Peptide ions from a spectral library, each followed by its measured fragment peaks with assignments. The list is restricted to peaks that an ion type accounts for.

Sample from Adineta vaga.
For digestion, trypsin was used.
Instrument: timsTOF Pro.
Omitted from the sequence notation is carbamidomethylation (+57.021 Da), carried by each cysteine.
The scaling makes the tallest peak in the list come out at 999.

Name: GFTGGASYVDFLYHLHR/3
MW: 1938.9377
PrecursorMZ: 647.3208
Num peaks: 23
345.16 59 b4-H2O
402.17 58 b5-H2O
425.26 258 y3
473.21 114 b6-H2O
491.23 69 b6
493.28 156 y7^2
550.78 79 y8^2
560.24 68 b7-H2O
562.32 421 y4
600.32 253 y9^2
641.32 257 precursor-H2O^3
681.85 100 y10^2
723.31 98 b8-H2O
725.38 999 y5
760.89 219 y12^2
789.40 375 y13^2
817.91 671 y14^2
838.47 202 y6
868.43 458 y15^2
937.40 106 b10-H2O
985.54 241 y7
1100.56 321 y8
1199.63 172 y9
Confidence in the match: confident

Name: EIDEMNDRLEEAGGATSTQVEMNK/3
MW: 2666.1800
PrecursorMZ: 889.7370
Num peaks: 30
245.08 128 DE internal
358.17 173 b3
425.21 128 y7^2
469.20 257 b4-H2O
487.20 191 b4
519.25 139 y9^2
521.24 568 y4
600.24 163 b5-H2O
602.78 180 y12-H2O^2
620.31 417 y5
679.29 191 b11-NH3^2
687.80 383 b11^2
723.31 189 b12^2
743.32 132 b13-NH3^2
748.37 281 y6
780.34 201 b14^2
815.85 138 b15^2
849.42 471 y7
857.88 202 b16-NH3^2
936.44 999 y8
1037.50 568 y9
1090.99 146 y20^2
1091.52 196 y10-NH3
1108.52 210 y10
1155.52 190 y21^2
1165.56 166 y11
1213.03 508 y22^2
1222.58 338 y12
1227.53 126 b10-H2O
1245.56 135 b10
Confidence in the match: confident

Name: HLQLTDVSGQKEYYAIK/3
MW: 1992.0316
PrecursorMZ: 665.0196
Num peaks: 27
251.15 123 b2
331.23 259 y3
456.18 129 EYY internal
492.30 428 b4
494.30 172 y4
513.27 148 y8-NH3^2
550.29 146 y9^2
593.81 165 y10^2
643.35 161 y11^2
643.85 179 y11^2+i
657.36 298 y5
659.01 301 precursor-H2O^3
668.85 284 b12^2
708.37 999 b6
750.38 199 b13^2
751.38 259 y13^2
768.40 232 y6-H2O
786.40 531 y6
807.44 696 b7
807.93 232 y14^2
863.45 157 y15-NH3^2
871.95 338 y15^2
894.47 157 b8
914.50 221 y7
928.50 174 y16^2
1079.55 212 b10
1186.62 325 y10
Confidence in the match: confident

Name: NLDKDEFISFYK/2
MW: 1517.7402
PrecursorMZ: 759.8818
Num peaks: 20
228.14 229 b2
310.18 534 y2
343.16 224 b3
544.28 985 y4
586.28 222 b5
588.80 265 y9^2
646.31 626 y10^2
646.82 741 y10^2+i
657.36 536 y5
702.86 479 y11^2
715.33 448 b6
750.87 272 precursor-H2O^2
751.36 999 precursor-NH3^2
804.43 442 y6
862.39 300 b7
933.47 588 y7
1048.50 750 y8
1176.59 362 y9
1209.58 423 b10
1291.62 394 y10
Confidence in the match: confident

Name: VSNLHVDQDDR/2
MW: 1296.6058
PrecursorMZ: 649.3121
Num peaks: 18
290.15 281 y2
301.15 156 b3
386.24 160 a4
405.17 94 y3
414.23 89 b4
442.70 410 y7^2
452.22 119 SNLH internal
523.30 291 a5
533.23 278 y4
551.29 354 b5
556.26 254 y9^2
590.77 134 y10-H2O^2
599.77 521 y10^2
600.28 522 y10^2+i
747.33 893 y6
765.39 147 b7
884.39 999 y7
991.45 83 b9-NH3
Confidence in the match: confident

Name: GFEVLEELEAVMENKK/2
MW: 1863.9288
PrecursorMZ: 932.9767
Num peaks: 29
334.14 564 b3
389.25 261 y3
405.22 328 a4
433.21 676 b4
500.28 114 y4-H2O
501.27 192 y4-NH3
518.29 840 y4
546.29 382 b5
631.32 144 y5-H2O
632.30 109 y5-NH3
649.33 999 y5
660.32 170 y11^2
675.33 596 b6
716.87 228 y12^2
748.40 582 y6
766.41 367 y13^2
804.38 541 b7
819.44 737 y7
821.92 116 y14-H2O^2
830.93 340 y14^2
904.47 141 y15^2
917.46 293 b8
923.96 183 precursor-H2O^2
948.48 948 y8
1061.56 542 y9
1190.61 582 y10
1301.64 119 y11-H2O
1319.65 526 y11
1432.74 184 y12
Confidence in the match: confident